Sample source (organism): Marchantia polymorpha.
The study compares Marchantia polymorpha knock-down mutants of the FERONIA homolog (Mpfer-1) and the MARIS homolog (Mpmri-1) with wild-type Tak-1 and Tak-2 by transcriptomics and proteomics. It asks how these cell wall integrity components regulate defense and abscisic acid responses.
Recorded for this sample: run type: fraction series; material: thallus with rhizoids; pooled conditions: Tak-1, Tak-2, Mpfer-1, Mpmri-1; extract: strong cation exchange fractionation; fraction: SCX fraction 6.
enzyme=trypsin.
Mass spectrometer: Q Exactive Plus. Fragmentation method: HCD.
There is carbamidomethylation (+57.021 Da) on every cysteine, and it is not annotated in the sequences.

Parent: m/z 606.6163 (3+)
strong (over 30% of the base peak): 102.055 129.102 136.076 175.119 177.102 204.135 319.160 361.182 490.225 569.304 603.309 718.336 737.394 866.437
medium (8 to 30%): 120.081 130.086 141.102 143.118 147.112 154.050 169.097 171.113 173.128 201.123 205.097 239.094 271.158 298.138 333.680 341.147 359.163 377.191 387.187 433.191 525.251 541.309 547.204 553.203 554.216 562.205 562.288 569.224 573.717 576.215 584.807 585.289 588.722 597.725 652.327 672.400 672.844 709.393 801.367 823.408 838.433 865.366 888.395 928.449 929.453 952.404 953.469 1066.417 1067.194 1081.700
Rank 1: SDRPLPAESM[+15.9949]DLEGER
Confidence: almost certain, 99%
Mods: oxidation on M10; Monoisotopic mass: 1816.8261 Da; Precursor error: +0.5 ppm; Backbone bonds with an ion: 11 of 15; Protein: ubiquitinyl hydrolase 1 (AXG93_3128s1050, A0A176WDZ8); Protein's organism: Marchantia polymorpha; Observed mass: 1816.827 Da
Peak assignments:
m/z 102.055: E immonium
m/z 175.119: y1
m/z 298.138: internal PAE
m/z 333.680: b6²⁺
m/z 359.163: b3
m/z 361.182: y3
m/z 433.191: y7²⁺
m/z 490.225: y4
m/z 541.309: a5
m/z 569.304: b5
m/z 603.309: y5
m/z 718.336: y6
m/z 737.394: b7
m/z 865.366: y7
m/z 866.437: b8
m/z 952.404: y8
m/z 953.469: b9